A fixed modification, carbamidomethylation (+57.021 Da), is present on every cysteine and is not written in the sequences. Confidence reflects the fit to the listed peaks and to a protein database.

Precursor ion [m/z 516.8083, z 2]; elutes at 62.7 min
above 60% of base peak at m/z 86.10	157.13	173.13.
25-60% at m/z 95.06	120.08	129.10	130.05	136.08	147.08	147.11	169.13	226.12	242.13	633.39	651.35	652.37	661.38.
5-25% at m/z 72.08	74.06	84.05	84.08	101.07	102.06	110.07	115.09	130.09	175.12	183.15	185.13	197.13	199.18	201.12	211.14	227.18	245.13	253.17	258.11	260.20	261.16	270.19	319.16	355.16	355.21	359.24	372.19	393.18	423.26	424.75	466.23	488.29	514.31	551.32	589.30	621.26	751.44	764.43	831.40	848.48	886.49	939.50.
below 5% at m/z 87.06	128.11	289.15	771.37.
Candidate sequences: {"AIPVTQYLK": "firm, 99%"}
Mods: none
Monoisotopic mass: 1031.6015 Da
Precursor mass error: +0.5 ppm
Bond coverage: 7 of 8
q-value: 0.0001
Organism: Homo sapiens
Residues whose order the peaks leave open: A1-I2
Annotation: 86.10 (immonium L/I); 157.13 (a2); 652.37 (y5); 147.11 (y1); 129.10 (y1-18); 136.08 (immonium Y); 424.75 (y7(2+)); 848.48 (y7); 84.08 (immonium K-17); 72.08 (immonium V); 185.13 (b2); 751.44 (y6); 130.09 (y1-17); 84.05 (immonium Q-17); 101.07 (immonium Q); 74.06 (immonium T); 589.30 (int PVTQY); 423.26 (y3); 260.20 (y2); 393.18 (int TQY); 551.32 (y4)
Probable second peptide in the scan: IRPFFPQQ, 2+, precursor 516.78. Ions: 147.08 (y1); 270.19 (b2); 372.19 (y3); 514.31 (b4); 661.38 (b5); 886.49 (b7)

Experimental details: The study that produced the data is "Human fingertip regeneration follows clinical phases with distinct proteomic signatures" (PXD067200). The sample was obtained from Homo sapiens. Sample details: material: wound fluid; clinical group: fingertip amputation wound; treatment: silicone finger cap. The proteins had been digested by trypsin. Instrument | Q Exactive HF.